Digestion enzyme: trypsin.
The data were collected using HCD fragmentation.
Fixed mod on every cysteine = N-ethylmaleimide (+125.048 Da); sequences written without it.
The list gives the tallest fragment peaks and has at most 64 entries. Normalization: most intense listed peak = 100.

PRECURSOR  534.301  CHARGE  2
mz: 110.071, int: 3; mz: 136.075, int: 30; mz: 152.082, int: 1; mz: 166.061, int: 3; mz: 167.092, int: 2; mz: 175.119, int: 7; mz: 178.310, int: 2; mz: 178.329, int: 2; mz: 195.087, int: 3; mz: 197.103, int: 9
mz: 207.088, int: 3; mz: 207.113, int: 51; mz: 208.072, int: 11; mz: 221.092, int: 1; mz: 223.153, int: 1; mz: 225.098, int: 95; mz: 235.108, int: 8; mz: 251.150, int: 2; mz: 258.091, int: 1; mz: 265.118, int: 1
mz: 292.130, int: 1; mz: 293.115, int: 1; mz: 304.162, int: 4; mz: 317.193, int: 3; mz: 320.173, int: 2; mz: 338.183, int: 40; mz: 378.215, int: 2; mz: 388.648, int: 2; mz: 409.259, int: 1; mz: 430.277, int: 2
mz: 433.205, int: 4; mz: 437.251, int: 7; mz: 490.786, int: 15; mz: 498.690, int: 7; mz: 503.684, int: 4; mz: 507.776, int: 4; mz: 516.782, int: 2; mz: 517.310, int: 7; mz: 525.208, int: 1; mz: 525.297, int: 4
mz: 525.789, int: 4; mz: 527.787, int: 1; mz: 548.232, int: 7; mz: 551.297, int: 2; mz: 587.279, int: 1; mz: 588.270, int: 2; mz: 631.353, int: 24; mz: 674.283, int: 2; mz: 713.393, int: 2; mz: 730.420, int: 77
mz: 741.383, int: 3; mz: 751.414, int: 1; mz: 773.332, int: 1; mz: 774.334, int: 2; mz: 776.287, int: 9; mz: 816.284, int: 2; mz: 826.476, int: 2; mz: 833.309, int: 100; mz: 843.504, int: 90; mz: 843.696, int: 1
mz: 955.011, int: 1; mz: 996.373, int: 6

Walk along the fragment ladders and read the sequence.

The neutral mass is 1066.587 Da for the 2+ precursor at m/z 534.301.

y ladder from the C-terminus, baseline water + proton = 19.018:
y1 175.119: +156.101 = R
y3 317.193: +142.074 = maybe A + A
y4 430.277: +113.084 = L/I
y5 517.310: +87.033 = S
y6 631.353: +114.043 = N
y7 730.420: +99.067 = V
y8 843.504: +113.084 = L/I
What is left from the last y ion to MH+: 224.09 = a gap, perhaps H + S

From a start of one proton (1.007), the b ions read from the N-terminal end:
b2 225.098: +224.091 = a gap, perhaps H + S
b3 338.183: +113.085 = L/I
b4 437.251: +99.068 = V
b5 551.297: +114.046 = N
b7 751.414: +200.117 = a gap, perhaps L/I + S, or T + V
Last b ion to MH+ minus water: 298.17 = an unassigned stretch

The steps fix (224.091 Da)LVNSL(142.074 Da)R, where a mass stands for residues that they leave open. Each L may be isoleucine.

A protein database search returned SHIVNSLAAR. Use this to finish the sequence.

SH accounts for the 224.091 gap (calc. 224.091).
AA accounts for the 142.074 gap (calc. 142.074).
Its calculated mass is 1066.588 Da, and the precursor gives 1066.587.

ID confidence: secure
What each peak is: imm H (110.071); y1 (175.119); a2 (197.103); b2-H2O (207.088); b2 (225.098); int HI (251.150); y3 (317.193); b3-H2O (320.173); b3 (338.183); a4 (409.259); y4 (430.277); b4 (437.251); y9(2+) (490.786); y5 (517.310); parent-H2O(2+) (525.297); parent-NH3(2+) (525.789); b5 (551.297); y6 (631.353); y7-NH3 (713.393); y7 (730.420); b7 (751.414); y8-NH3 (826.476); y8 (843.504)
Probable second peptide in the scan: AYGCDEER/2 at m/z 534.21, with b2 (235.108); b3 (292.130); y2 (304.162); y3 (433.205); y4 (548.232); y5 (776.287); y6 (833.309); y7 (996.373)